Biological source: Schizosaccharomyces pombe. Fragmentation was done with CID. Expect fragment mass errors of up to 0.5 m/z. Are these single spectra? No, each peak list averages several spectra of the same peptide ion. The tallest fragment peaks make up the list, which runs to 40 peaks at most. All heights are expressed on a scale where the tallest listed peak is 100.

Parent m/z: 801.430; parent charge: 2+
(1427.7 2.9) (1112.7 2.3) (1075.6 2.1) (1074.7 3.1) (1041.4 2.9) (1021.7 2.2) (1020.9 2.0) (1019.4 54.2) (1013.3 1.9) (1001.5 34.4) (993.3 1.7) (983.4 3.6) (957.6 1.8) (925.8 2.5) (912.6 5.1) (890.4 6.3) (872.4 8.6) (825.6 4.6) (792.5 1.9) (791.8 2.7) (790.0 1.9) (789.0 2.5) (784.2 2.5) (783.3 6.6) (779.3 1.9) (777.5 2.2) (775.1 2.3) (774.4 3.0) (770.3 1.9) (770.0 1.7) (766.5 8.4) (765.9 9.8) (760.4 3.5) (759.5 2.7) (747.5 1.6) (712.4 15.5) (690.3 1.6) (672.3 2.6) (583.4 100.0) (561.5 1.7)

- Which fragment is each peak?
  583.4 -> y5, 712.4 -> y6, 825.6 -> y7, 912.6 -> y8, 1041.4 -> y9, 1112.7 -> y10, 765.9 -> y14(2+), 690.3 -> b7, 777.5 -> b8, 890.4 -> b9, 1019.4 -> b10, 1427.7 -> b14, 672.3 -> b7-18, 759.5 -> b8-18, 760.4 -> b8-17, 872.4 -> b9-18, 1001.5 -> b10-18

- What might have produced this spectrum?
  ATFGLAESLEPPTIR
Match confidence: 99%

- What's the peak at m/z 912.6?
  The ion y8 gives the peak at m/z 912.6; it corresponds to the last 8 residues (SLEPPTIR), charge 1+.

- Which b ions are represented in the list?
  b7, b8, b9, b10 and b14.

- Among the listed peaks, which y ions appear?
  y5, y6, y7, y8, y9, y10 and y14.